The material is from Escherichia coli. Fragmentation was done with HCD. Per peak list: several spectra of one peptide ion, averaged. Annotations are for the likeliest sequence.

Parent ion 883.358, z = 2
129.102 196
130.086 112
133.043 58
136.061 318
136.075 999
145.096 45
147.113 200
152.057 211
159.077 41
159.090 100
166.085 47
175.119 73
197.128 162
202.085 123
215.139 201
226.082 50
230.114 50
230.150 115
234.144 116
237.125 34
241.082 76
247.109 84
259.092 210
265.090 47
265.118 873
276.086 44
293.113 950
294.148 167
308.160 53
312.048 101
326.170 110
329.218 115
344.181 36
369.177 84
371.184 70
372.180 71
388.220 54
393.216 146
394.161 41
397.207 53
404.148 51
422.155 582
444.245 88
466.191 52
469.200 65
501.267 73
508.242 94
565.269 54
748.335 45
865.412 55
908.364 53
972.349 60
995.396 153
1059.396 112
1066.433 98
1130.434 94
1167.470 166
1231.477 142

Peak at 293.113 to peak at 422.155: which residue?
Observed difference: 129.042. Matching residue: glutamate (E). Residue mass: 129.043.

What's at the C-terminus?
Lysine, symbol K.

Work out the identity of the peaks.
y1	147.113
y2	294.148
y3	393.216
y4	508.242
y5	565.269
y8	972.349
y9	1059.396
y10	1130.434
y11	1231.477
b2	293.113
b3	422.155
y1-18	129.102
y1-17	130.086
y2-64	230.150
y3-64	329.218
y4-64	444.245
y5-64	501.267
y7-64	748.335
y8-64	908.364
y9-64	995.396
y10-64	1066.433
y11-64	1167.470
b3-18	404.148
a2	265.118
a3	394.161
internal-AS	159.077
internal-IT-18	197.128
internal-IT	215.139
internal-EE-18	241.082
internal-VM[+15.9949]	247.109
internal-EE	259.092
internal-EIT-18	326.170
internal-EIT	344.181
internal-EEI	372.180
imm C(cam)	133.043
imm Y	136.075

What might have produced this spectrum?
YEEITASC[+57.0215]SC[+57.0215]GN[+0.9840]VM[+15.9949]K
Confidence: confident

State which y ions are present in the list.
y1, y2, y3, y4, y5, y8, y9, y10 and y11.

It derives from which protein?
Large ribosomal subunit protein bL31 (rpmE, P0A7M9), residues 9 to 23.

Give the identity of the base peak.
The annotation at m/z 136.075 is imm Y, which stands for the immonium ion of tyrosine.

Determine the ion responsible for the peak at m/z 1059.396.
The ion at m/z 1059.396 is y9, corresponding to the last 9 residues (SCSCGNVMK), charge 1+.